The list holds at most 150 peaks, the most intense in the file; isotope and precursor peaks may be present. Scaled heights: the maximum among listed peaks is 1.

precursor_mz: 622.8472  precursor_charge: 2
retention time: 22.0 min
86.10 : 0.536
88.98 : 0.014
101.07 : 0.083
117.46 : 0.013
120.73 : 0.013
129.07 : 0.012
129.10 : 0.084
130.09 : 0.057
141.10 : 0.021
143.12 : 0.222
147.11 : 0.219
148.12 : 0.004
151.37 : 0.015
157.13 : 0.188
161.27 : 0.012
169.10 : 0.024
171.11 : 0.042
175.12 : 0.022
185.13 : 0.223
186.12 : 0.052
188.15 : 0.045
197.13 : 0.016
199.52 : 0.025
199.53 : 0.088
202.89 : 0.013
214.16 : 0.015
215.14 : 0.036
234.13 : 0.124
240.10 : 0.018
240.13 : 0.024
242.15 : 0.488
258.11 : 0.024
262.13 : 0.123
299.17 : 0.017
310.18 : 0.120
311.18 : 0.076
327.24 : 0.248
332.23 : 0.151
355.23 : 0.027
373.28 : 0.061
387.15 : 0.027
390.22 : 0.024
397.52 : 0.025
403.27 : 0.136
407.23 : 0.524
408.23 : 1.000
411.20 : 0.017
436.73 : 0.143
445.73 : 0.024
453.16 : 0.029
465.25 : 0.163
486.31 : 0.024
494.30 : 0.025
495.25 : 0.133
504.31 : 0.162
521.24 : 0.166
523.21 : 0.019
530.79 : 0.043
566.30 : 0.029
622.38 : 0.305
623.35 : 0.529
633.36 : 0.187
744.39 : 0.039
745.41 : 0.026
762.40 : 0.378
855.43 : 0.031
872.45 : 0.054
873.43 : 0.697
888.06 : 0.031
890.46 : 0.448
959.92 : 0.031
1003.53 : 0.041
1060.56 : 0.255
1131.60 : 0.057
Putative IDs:
1) LAGIQEETAK[+57.0215]K: high
PTMs: carbamidomethylation on K10
Chemical formula: C53H93N15O19
Calculated monoisotopic mass: 1243.6772 Da
Precursor mass error: +2.1 ppm
Intensity explained: 57%
Source protein: Antigen TyF1 (FUT82_14230, A0A0B7GSH7)
Protein positions: 76-86
Neutral mass: 1243.680 Da
Order not shown by the fragments: none
Assignments:
* 147.11 = y1
* 332.23 = y2
* 403.27 = y3
* 504.31 = y4
* 633.36 = y5
* 762.40 = y6
* 890.46 = y7
* 445.73 = y7++
* 1060.56 = y9
* 530.79 = y9++
* 1131.60 = y10
* 566.30 = y10++
* 185.13 = b2
* 242.15 = b3
* 355.23 = b4
* 129.10 = y1-H2O
* 130.09 = y1-NH3
* 486.31 = y4-H2O
* 744.39 = y6-H2O
* 872.45 = y7-H2O
* 873.43 = y7-NH3
* 436.73 = y7-H2O++
* 157.13 = a2
* 214.16 = a3
* 327.24 = a4
* 129.07 = internal-AG
* 143.12 = internal-GI-CO
* 171.11 = internal-GI
* 240.10 = internal-QE-H2O
* 258.11 = internal-QE
* 299.17 = internal-GIQ
* 387.15 = internal-QEE
* 86.10 = imm L/I
* 101.07 = imm Q
* 148.12 = y1 isotope

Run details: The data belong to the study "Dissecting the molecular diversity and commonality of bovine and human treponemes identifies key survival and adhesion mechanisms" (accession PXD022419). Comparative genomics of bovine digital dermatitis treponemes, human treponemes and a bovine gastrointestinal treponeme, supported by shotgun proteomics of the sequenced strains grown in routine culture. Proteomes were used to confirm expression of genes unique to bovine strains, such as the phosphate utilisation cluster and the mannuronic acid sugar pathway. Conditions of this sample: organism: Treponema phagedenis; material: cell pellet. Protease: trypsin. The peptides were measured on Q Exactive.